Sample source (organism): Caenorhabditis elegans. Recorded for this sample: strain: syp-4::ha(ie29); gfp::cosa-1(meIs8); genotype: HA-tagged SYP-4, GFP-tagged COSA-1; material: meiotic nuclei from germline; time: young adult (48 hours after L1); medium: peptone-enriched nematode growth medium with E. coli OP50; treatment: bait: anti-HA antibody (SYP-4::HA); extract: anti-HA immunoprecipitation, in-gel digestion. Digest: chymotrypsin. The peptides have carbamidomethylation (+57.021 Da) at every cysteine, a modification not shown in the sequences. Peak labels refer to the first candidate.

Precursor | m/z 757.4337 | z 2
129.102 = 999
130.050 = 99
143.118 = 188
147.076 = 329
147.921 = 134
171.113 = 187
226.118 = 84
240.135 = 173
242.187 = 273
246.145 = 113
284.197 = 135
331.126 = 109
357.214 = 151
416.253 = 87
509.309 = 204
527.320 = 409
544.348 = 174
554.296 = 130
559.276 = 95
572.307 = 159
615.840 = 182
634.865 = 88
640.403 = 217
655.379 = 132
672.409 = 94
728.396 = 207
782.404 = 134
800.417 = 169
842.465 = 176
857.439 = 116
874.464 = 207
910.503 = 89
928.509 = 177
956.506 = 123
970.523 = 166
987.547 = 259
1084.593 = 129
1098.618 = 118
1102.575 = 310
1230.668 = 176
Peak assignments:
y1 +Q	147.076
y2 +V	246.145
y4 +LG	416.253
y5 +K	544.348
y6 +Q	672.409
y8 +SD	874.464
y9 +I	987.547
y10 +D	1102.575
y11 +K	1230.668
y11(2+)	615.840
b2 +GL	171.113
b3 +I	284.197
b5 +KD	527.320
b6 +I	640.403
b8 +SD	842.465
b9 +Q	970.523
b10 +K	1098.618
b12(2+) +LG	634.865
y1-NH3	130.050
y6-NH3	655.379
y8-NH3	857.439
b5-H2O	509.309
a2	143.118
internal IK	242.187
internal SDQ	331.126
internal IKD	357.214
Best candidate: GLIKDISDQKLGVQ [99%]
Molecular formula: C66H116N18O22; Calculated monoisotopic mass: 1512.8512 Da; Mass error: +1.1 ppm; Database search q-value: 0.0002; Source protein: Ethylmalonyl-CoA decarboxylase (C32E8.9, P91130); Order not shown by the fragments: G1-L2, S7-D8, L11-G12